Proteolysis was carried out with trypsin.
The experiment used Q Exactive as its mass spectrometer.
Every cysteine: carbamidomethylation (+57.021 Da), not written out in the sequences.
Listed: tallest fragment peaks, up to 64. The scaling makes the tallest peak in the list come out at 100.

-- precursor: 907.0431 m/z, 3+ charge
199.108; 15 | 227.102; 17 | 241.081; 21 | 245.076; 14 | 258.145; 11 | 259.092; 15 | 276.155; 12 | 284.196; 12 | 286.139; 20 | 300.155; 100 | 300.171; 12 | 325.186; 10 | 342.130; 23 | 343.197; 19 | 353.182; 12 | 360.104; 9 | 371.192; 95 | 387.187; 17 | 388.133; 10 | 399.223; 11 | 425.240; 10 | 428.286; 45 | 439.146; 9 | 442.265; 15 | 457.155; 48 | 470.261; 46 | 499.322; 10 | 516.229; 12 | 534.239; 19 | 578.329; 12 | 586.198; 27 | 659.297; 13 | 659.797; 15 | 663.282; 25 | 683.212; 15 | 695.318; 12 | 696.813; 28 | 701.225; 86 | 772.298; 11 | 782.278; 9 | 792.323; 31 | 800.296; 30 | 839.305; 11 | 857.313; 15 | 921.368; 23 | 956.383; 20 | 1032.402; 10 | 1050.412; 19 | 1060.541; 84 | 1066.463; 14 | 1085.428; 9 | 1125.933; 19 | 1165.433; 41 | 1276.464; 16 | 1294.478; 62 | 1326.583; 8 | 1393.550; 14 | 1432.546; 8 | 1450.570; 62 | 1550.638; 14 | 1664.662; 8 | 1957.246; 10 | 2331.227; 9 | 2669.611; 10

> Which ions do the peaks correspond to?
276.155 -> y2 | 534.239 -> y4 | 663.282 -> y5 | 792.323 -> y6 | 921.368 -> y7 | 1050.412 -> y8 | 1165.433 -> y9 | 1294.478 -> y10 | 1393.550 -> y11 | 1450.570 -> y12 | 1664.662 -> y14 | 300.155 -> b3 | 371.192 -> b4 | 470.261 -> b5 | 258.145 -> y2-H2O | 387.187 -> y3-H2O | 516.229 -> y4-H2O | 1032.402 -> y8-H2O | 1276.464 -> y10-H2O | 1432.546 -> y12-H2O | 353.182 -> b4-H2O | 343.197 -> a4 | 442.265 -> a5 | 199.108 -> internal-PE-CO | 227.102 -> internal-PE | 241.081 -> internal-EE-H2O | 245.076 -> internal-ED | 259.092 -> internal-EE | 284.196 -> internal-LAV | 286.139 -> internal-GVE | 342.130 -> internal-PED | 360.104 -> internal-EDD | 388.133 -> internal-EEE | 399.223 -> internal-DLAV | 457.155 -> internal-PEDD | 586.198 -> internal-PEDDE | 701.225 -> internal-PEDDED

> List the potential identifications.
ADLAVPEDDEDVGVEDEEEEEEEK
Posterior probability: 99%

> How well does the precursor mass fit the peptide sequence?
Theory gives m/z 907.0419; the error is then +1.3 ppm.

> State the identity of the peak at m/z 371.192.
m/z 371.192, ion b4, the first 4 residues (ADLA), charge 1+.

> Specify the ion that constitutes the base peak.
The signal at m/z 300.155 corresponds to b3, namely the first 3 residues (ADL), charge 1+.